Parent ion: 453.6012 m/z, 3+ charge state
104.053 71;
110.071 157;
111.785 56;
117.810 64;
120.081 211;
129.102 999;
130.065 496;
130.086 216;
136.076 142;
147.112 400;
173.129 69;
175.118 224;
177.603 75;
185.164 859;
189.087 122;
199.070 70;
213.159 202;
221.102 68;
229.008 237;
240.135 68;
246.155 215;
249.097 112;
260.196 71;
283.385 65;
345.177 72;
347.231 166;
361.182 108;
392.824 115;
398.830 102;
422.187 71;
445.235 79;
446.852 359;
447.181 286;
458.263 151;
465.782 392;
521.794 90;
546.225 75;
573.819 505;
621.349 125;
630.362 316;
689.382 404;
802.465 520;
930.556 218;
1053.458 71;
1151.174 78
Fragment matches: 147.112 y1; 260.196 y2; 347.231 y3; 689.382 y6; 802.465 y7; 930.556 y8; 465.782 y8^2; 573.819 y10^2; 630.362 y11^2; 213.159 b2; 129.102 y1-H2O; 130.086 y1-NH3; 458.263 y4-H2O; 521.794 y9-NH3^2; 621.349 y11-H2O^2; 185.164 a2; 345.177 internal SEK
Best candidate: VLSEKINVESIK
How sure: 0.99
Mods: none
Formula: C60H107N15O20
Matched intensity: 60%
Taxon: Bacillus atrophaeus
Measured neutral mass: 1357.782 Da

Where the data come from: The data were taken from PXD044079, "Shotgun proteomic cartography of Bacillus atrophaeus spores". The sample was obtained from Bacillus atrophaeus ATCC 9372. The sample: strain: ATCC 9372; material: spores; extract: SDS-PAGE single band, trypsin digest. Peptides were generated by digestion with trypsin. Mass spectrometer used: Q Exactive HF.